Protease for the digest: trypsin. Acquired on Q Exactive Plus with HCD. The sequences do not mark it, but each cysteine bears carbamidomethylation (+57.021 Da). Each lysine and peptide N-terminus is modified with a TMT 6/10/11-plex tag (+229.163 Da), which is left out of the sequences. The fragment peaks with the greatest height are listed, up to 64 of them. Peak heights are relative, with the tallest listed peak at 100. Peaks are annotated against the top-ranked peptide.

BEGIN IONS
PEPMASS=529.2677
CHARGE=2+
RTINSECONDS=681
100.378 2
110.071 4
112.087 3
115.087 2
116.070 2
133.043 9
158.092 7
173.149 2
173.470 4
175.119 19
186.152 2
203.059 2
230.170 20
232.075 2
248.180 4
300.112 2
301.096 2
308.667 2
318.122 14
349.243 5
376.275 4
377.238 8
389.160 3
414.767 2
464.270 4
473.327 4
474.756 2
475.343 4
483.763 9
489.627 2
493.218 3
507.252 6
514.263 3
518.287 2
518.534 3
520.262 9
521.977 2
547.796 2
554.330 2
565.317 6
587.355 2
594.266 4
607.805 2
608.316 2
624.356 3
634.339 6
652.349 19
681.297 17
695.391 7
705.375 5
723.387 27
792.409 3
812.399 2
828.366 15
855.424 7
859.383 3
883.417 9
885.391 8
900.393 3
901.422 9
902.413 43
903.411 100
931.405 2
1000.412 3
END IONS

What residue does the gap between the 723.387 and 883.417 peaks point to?
The residue matching the gap of 160.030 is cysteine (C) with carbamidomethylation, residue mass 160.031.

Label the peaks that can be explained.
y1 175.119
y4 493.218
y5 594.266
y6 681.297
b1 377.238
b2 464.270
b3 565.317
b4 652.349
b5 723.387
b6 883.417
y1-NH3 158.092
y2-NH3 318.122
y3-NH3 389.160
b4-H2O 634.339
b5-H2O 705.375
a1 349.243
a4 624.356
a5 695.391
a6 855.424
precursor-H2O++ 520.262
immonium R-NH3 112.087
immonium C(cam) 133.043
whole tag 230.170

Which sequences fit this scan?
FSTSACR, almost certain, 99%

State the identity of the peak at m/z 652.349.
The signal at m/z 652.349 corresponds to b4, namely the first 4 residues (FSTS), charge 1+.

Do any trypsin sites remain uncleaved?
There are none.

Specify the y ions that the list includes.
y1, y4, y5 and y6.